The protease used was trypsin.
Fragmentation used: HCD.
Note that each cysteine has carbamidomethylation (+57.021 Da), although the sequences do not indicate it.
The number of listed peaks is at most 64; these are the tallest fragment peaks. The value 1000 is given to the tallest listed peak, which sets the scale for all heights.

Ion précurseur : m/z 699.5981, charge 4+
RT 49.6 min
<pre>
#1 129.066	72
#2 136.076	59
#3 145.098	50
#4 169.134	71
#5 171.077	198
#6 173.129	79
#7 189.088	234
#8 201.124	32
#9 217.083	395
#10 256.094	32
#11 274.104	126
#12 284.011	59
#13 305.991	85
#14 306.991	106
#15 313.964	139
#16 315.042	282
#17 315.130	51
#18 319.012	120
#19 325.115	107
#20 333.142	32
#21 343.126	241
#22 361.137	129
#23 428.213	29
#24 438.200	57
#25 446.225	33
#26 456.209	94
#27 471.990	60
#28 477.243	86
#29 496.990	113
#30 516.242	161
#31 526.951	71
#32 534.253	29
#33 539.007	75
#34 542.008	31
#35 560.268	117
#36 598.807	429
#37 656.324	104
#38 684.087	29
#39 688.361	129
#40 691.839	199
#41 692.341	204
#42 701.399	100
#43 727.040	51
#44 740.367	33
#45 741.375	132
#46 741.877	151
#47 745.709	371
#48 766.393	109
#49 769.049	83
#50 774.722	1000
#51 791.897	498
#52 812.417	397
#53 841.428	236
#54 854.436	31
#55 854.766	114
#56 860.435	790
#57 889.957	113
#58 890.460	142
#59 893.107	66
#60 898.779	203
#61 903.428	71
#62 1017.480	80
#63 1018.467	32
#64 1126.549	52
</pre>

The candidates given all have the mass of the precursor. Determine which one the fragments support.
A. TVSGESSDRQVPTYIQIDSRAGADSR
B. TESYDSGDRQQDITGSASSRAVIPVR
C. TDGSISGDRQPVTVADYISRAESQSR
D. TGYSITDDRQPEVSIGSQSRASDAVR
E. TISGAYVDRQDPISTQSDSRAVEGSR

Final answer: C, TDGSISGDRQPVTVADYISRAESQSR.

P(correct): 0.99
Ions assigned: 477.243 [y4+], 598.807 [y10++], 656.324 [y11++], 691.839 [y12++], 741.375 [y13++], 791.897 [y14++], 841.428 [y15++], 889.957 [y16++], 688.361 [y18+++], 745.709 [y20+++], 774.722 [y21+++], 812.417 [y22+++], 860.435 [y24+++], 898.779 [y25+++], 217.083 [b2+], 274.104 [b3+], 361.137 [b4+], 903.428 [y8-NH3+], 256.094 [b3-H2O+], 343.126 [b4-H2O+], 456.209 [b5-H2O+], 189.088 [a2+], 333.142 [a4+], 173.129 [int SI-CO], 201.124 [int SI], 136.076 [immonium Y], 692.341 [y12++ 13C], 741.877 [y13++ 13C], 890.460 [y16++ 13C]